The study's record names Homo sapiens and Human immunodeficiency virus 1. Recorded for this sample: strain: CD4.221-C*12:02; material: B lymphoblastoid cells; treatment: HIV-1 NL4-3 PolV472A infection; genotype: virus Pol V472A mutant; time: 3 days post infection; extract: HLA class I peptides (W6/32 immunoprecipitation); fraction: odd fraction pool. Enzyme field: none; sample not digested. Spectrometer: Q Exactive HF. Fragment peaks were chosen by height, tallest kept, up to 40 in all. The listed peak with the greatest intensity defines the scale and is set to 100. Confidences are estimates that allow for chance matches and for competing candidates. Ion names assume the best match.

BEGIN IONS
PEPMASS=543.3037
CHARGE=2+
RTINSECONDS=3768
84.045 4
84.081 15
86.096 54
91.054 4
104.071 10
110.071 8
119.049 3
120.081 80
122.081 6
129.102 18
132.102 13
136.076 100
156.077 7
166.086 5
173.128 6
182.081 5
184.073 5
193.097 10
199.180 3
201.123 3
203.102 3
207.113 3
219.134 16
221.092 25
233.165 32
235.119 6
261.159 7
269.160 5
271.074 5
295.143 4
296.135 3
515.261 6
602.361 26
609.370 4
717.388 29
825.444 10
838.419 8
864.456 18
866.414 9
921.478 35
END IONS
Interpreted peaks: 156.077 (y1 +H), 269.160 (y2 +L), 609.370 (y5 +LQV), 825.444 (y7 +SE), 261.159 (b2 +FL), 233.165 (a2), 84.045 (imm. E-H2O), 86.096 (imm. L/I), 110.071 (imm. H), 120.081 (imm. F)
Peptide call: FLSELQVLH
Confidence: almost certain, 98%
Monoisotopic mass: 1084.5917 Da; Bonds covered: 4 of 8; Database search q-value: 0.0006; Residues whose order the peaks leave open: F1-L2, S3-E4, L5-V7